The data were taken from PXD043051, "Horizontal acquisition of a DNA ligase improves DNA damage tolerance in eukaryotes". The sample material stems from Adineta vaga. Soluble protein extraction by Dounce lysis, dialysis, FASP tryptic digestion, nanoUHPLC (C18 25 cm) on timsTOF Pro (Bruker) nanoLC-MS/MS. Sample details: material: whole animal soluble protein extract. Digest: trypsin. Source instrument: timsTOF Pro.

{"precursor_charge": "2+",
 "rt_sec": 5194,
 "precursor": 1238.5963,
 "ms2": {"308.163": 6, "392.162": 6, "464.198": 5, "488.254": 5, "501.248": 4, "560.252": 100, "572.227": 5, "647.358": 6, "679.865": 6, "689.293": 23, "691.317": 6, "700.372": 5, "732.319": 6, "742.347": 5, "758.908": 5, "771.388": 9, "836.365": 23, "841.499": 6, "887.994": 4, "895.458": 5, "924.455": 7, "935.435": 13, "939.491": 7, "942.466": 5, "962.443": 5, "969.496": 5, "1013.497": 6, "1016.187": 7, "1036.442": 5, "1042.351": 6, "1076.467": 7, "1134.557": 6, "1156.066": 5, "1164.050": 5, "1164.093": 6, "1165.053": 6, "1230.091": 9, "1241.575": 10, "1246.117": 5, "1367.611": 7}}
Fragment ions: 392.162 [y3 +NQM] | 560.252 [y5 +PA] | 689.293 [y6 +E] | 836.365 [y7 +F] | 935.435 [y8 +V] | 742.347 [b6] | 942.466 [b8 +TV] | 1013.497 [b9 +A] | 771.388 [b14++] | 1164.050 [b21++] | 924.455 [b8-H2O] | 1230.091 [precursor-NH3++]
Sequence: AYHEQLTVAEITNAVFEPANQM
Assignment confidence: strong, 90%
Modifications: none; Chemical formula: C109H166N28O36S; Calculated monoisotopic mass: 2475.1740 Da; Share of listed intensity explained: 57%; Bond coverage: 9 of 21; Measured neutral mass: 2475.178 Da; Peptide ends: one end was not made by the enzyme